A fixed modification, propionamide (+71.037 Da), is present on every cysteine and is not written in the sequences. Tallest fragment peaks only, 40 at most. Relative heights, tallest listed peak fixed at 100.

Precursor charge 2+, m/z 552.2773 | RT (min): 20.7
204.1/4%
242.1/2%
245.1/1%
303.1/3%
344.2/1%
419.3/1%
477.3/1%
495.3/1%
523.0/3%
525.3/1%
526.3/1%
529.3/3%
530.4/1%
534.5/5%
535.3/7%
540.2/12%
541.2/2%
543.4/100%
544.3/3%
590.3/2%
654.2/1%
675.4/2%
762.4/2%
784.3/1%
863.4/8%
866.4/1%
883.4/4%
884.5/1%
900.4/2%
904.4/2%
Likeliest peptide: QADNQPFVGK
Est. probability: 0.99
Formula: C48H74N14O16
Backbone bonds with an ion: 3 of 9
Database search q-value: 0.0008
Precursor neutral mass: 1102.540 Da
Order not fixed by the main ion series: Q1-N4, Q5-F7, G9-K10
What each peak is:
- y2, 204.1
- y3, 303.1
- b5-NH3, 540.2
- b5-NH3 M+1, 541.2
- precursor-H2O 2+, 543.4
- y6, 675.4
- b8-NH3, 883.4
- b8-NH3 M+1, 884.5
- b8, 900.4

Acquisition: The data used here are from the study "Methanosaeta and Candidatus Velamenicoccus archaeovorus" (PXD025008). Sample conditions: run type: fraction series; organism: Methanosaeta and Candidatus Velamenicoccus archaeovorus (enrichment culture); material: cells; medium: methanogenic medium with limonene as carbon source; extract: 10 000 S pellet (10kS cells); fraction: gel slice 02. Proteins were subjected to digestion with trypsin. These are CID spectra acquired on LTQ Orbitrap Velos. Fragment tolerance: 0.5 m/z.